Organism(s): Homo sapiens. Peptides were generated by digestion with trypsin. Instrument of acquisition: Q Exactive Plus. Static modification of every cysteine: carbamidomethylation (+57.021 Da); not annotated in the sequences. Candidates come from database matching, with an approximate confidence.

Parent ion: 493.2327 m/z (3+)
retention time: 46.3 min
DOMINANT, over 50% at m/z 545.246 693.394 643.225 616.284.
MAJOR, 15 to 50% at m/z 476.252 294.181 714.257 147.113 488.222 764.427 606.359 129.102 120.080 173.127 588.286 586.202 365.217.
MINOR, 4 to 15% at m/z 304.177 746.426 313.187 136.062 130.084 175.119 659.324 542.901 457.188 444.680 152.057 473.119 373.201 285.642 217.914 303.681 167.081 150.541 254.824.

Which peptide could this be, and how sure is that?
{"RFS[+79.9663]DGAASIQAFK": 0.99}

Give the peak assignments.
120.08,immonium F
129.10,y1-H2O
130.08,y1-NH3
147.11,y1
294.18,y2
303.68,y5^2
304.18,b2
313.19,internal IQA
365.22,y3
373.20,b3-H3PO4
476.25,y4-NH3
488.22,b4-H3PO4
545.25,b5-H3PO4
586.20,b4
606.36,y5
616.28,b6-H3PO4
643.23,b5
693.39,y6
714.26,b6
746.43,y7-H2O
764.43,y7